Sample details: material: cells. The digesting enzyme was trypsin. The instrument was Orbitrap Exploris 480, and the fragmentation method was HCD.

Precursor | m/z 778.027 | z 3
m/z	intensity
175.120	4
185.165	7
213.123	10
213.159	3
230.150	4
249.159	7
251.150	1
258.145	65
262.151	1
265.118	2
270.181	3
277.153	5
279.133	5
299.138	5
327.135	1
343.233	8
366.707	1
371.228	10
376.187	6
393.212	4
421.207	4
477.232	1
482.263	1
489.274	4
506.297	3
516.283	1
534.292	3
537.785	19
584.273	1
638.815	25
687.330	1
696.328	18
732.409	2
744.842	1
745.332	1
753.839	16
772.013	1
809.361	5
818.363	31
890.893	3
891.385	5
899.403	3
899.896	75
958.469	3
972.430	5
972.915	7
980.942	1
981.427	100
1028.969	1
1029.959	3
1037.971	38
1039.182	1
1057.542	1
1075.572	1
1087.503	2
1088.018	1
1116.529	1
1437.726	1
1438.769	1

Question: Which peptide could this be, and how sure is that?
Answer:
1) TGVIYYEN[+0.9840]DSDVNESRVQSR: 99%

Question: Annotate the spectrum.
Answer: 175.120 = y1, 185.165 = int(VI-CO), 213.159 = int(VI), 230.150 = a3, 249.159 = int(IY-CO), 258.145 = b3, 262.151 = y2, 270.181 = int(GVI), 277.153 = int(IY), 299.138 = int(YY-CO), 327.135 = int(YY), 343.233 = a4, 366.707 = y6^2+, 371.228 = b4, 489.274 = y4, 506.297 = a5, 516.283 = b5-H2O, 534.292 = b5, 537.785 = y9^2+, 638.815 = y11^2+, 687.330 = y12-H2O^2+, 696.328 = y12^2+, 732.409 = y6, 744.842 = y13-H2O^2+, 745.332 = y13-NH3^2+, 753.839 = y13^2+, 809.361 = y14-H2O^2+, 818.363 = y14^2+, 890.893 = y15-H2O^2+, 891.385 = y15-NH3^2+, 899.896 = y15^2+, 958.469 = y8-NH3, 972.430 = y16-H2O^2+, 972.915 = y16-NH3^2+, 981.427 = y16^2+, 1028.969 = y17-H2O^2+, 1037.971 = y17^2+, 1057.542 = y9-NH3, 1087.503 = y18^2+

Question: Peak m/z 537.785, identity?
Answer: Identity of m/z 537.785: y9^2+ - the last 9 residues (VNESRVQSR), charge 2+.

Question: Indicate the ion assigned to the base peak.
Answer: The ion y16^2+ gives the peak at m/z 981.427; it corresponds to the last 16 residues (YYENDSDVNESRVQSR), charge 2+.

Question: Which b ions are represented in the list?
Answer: b3, b4 and b5.